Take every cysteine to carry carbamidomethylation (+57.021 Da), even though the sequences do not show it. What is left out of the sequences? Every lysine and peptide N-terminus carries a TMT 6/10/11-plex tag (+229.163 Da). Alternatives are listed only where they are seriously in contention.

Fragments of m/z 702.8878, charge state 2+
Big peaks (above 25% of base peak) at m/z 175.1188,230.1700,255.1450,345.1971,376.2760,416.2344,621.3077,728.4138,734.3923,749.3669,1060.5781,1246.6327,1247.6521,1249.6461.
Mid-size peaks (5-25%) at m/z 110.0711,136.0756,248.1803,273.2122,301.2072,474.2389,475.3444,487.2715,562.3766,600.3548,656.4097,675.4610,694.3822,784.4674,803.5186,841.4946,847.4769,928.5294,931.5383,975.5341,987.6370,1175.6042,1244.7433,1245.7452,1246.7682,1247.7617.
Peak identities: y1 = 175.1188, whole tag = 230.1700, y2-NH3 = 255.1450, b1 = 345.1971, b2 = 474.2389, b3 = 621.3077, b4 = 734.3923, y7 = 784.4674, b5 = 847.4769, y8 = 931.5383, b6 = 975.5341, y9 = 1060.5781
Candidate: DEFLIQASPR
Reliability: almost certain
Calculated monoisotopic mass: 1403.7612 Da
Precursor mass error: -0.1 ppm
Explained intensity: 42%
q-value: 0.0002
Observed mass: 1403.761 Da
Order taken from the database: A7-P9

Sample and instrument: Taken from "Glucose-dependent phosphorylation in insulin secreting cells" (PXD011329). organism=Rattus norvegicus. The sample: strain: INS-1E; material: cell lysate; medium: Krebs-Ringer bicarbonate HEPES buffer; multiplexed conditions: high glucose 16.7 mM and low glucose 2.5 mM at 5, 30 and 60 min. Digestion of the proteins employed trypsin. The measurements were made on LTQ Orbitrap Elite.